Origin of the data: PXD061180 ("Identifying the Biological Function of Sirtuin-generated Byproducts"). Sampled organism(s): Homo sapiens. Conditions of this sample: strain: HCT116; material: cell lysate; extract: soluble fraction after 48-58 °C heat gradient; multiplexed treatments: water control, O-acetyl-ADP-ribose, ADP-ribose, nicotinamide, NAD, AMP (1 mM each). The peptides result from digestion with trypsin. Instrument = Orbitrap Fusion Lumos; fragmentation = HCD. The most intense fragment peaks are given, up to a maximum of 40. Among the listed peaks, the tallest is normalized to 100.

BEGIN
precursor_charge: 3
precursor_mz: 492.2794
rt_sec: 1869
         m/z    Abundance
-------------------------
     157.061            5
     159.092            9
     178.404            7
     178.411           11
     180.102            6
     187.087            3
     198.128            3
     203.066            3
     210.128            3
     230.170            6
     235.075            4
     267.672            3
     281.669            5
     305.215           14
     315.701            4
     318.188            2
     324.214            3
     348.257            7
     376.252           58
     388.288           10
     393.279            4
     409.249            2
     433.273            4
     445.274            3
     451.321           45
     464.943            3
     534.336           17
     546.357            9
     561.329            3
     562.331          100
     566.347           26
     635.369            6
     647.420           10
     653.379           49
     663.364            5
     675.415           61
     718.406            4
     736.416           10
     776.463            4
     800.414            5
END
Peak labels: 159.09: W immonium; 203.07: int SD; 235.08: int M[+15.9949]S; 305.22: intact tag; 318.19: y3-H2O++; 348.26: a1; 376.25: b1; 451.32: y1; 534.34: a2; 562.33: b2; 566.35: y2; 635.37: y3-H2O; 647.42: a3; 653.38: y3; 675.42: b3; 736.42: y4-CH4SO; 800.41: y4
First choice: [+304.2071]-AWLM[+15.9949]SDK[+304.2071]
Probability: 99%
Alternatives: none
Monoisotopic mass: 1473.8147 Da; Bond coverage: 6 of 6; Measured neutral mass: 1473.816 Da